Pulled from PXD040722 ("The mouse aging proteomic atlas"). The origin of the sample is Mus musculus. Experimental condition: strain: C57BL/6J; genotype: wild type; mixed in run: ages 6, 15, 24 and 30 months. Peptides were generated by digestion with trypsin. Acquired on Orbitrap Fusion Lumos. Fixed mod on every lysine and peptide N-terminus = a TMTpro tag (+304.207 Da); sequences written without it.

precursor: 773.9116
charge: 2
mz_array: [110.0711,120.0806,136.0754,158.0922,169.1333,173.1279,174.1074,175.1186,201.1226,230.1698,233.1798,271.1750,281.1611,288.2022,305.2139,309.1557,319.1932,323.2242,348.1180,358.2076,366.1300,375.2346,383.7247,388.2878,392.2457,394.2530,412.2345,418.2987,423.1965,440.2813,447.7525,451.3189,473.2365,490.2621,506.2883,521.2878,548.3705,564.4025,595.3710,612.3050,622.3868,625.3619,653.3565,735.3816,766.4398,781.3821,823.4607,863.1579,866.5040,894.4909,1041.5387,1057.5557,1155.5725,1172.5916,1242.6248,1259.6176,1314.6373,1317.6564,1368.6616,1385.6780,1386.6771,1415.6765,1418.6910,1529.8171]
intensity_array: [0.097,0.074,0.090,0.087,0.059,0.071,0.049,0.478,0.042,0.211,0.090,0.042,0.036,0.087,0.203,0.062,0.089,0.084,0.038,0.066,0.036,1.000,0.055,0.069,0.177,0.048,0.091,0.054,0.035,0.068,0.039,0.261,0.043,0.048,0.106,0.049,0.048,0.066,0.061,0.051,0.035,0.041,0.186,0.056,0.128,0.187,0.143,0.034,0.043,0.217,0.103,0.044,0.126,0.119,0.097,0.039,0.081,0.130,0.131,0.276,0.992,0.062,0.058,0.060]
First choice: SNFLGAYDSIR
Estimated probability: 99%
Could also be: nothing close
Chemical formula: C63[13C]7H108N16[15N]2O21 | Monoisotopic mass: 1545.8112 Da | Error: -1.6 ppm | Matched intensity: 52% | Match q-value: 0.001 | Protein: Laminin subunit beta-2 (Lamb2, Q61292) | Taxon: Mus musculus | Cleavage: one end was not made by the enzyme | Residues the ladder does not order: none
Fragment matches: 120.0806 Imm-F; 136.0754 Imm-Y; 158.0922 y1-NH3; 173.1279 internal-SI-CO; 175.1186 y1; 201.1226 internal-SI; 271.1750 y2-NH3; 288.2022 y2; 305.2139 intact tag; 348.1180 internal-YDS-H2O; 358.2076 y3-NH3; 366.1300 internal-YDS; 375.2346 y3; 392.2457 b1; 473.2365 y4-NH3; 490.2621 y4; 506.2883 b2; 625.3619 a3; 653.3565 b3; 766.4398 b4; 781.3821 y7; 823.4607 b5; 866.5040 a6; 894.4909 b6; 1041.5387 y9; 1057.5557 b7; 1155.5725 y10; 1172.5916 b8; 1259.6176 b9